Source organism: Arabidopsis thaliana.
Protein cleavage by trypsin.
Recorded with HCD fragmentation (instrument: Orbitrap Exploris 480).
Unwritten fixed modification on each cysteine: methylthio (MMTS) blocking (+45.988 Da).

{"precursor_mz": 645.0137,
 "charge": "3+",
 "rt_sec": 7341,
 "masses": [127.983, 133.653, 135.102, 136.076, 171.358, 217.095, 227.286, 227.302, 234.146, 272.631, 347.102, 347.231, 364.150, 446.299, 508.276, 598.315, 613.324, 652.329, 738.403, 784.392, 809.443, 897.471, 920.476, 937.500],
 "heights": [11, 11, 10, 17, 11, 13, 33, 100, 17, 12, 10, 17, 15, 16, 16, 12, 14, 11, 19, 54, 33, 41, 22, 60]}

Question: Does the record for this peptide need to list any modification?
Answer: No.

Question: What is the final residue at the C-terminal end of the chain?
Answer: Lysine, written K.

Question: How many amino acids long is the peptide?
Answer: Its length is 18 residues.

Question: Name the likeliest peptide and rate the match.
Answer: DPISLSGNLVQAYEVLSK
Certainty: secure, 98%

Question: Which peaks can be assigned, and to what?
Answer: y2 at 234.146, y3 at 347.231, y4 at 446.299, y6 at 738.403, y7 at 809.443, y8 at 937.500, b6 at 613.324, b8 at 784.392, b9 at 897.471, y8-NH3 at 920.476, b5-H2O at 508.276, b7-H2O at 652.329, AYE internal at 364.150, Y immonium at 136.076

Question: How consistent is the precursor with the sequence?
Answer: The mass error is -0.6 ppm, as the calculated m/z is 645.0141.

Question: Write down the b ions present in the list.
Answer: b6, b8 and b9.